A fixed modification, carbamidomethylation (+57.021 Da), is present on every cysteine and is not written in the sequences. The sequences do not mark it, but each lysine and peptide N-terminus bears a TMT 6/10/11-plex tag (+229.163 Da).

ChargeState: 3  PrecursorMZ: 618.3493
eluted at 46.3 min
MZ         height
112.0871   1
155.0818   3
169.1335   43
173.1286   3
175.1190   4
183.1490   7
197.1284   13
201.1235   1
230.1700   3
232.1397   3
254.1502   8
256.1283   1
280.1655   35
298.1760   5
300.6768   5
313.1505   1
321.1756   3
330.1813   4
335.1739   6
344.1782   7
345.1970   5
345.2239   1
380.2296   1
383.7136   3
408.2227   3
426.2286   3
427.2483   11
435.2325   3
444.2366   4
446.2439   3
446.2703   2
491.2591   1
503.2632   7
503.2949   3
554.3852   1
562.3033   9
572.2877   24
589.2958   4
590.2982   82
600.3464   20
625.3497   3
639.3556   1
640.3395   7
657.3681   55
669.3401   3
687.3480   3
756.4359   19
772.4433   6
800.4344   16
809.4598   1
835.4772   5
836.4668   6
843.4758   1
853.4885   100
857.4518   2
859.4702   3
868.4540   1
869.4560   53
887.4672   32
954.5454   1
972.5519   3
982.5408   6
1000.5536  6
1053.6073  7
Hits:
#1 DTGSPISIPVGPGTLGR, very high, 99%
Explained intensity: 92% | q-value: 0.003 | Protein match: ATP synthase subunit beta (ATPase, A0AAF0Z413) | Position in protein: 124-140 | Stretches of unproven order: none
Labelled peaks: 112.09 = R-NH3 immonium, 155.08 = GP internal, 169.13 = PV-CO internal, 173.13 = IS-CO internal, 175.12 = y1, 197.13 = PV internal, 201.12 = IS internal, 230.17 = whole tag, 232.14 = y2, 254.15 = PVG internal, 256.13 = PGT internal, 280.17 = SPI-H2O internal, 298.18 = SPI internal, 300.68 = y6++, 313.15 = GPGT internal, 345.20 = b1, 345.22 = y3, 408.22 = PVGPG internal, 427.25 = y9++, 446.24 = b2, 446.27 = y4, 503.26 = b3, 503.29 = y5, 562.30 = a4, 572.29 = b4-H2O, 590.30 = b4, 600.35 = y6, 639.36 = y7-H2O, 640.34 = y7-NH3, 657.37 = y7, 669.34 = b5-H2O, 687.35 = b5, 756.44 = y8, 772.44 = a6, 800.43 = b6, 835.48 = y9-H2O, 836.47 = y9-NH3, 853.49 = y9, 859.47 = a7, 869.46 = b7-H2O, 887.47 = b7, 972.55 = a8, 982.54 = b8-H2O, 1000.55 = b8, 1053.61 = y11

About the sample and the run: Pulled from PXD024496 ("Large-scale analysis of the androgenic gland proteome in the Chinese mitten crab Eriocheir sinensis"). Species sampled: Eriocheir sinensis. Conditions of this sample: material: androgenic gland. Peptides were produced with trypsin as the protease. Peptides were fragmented with HCD and the spectra were recorded on Q Exactive HF.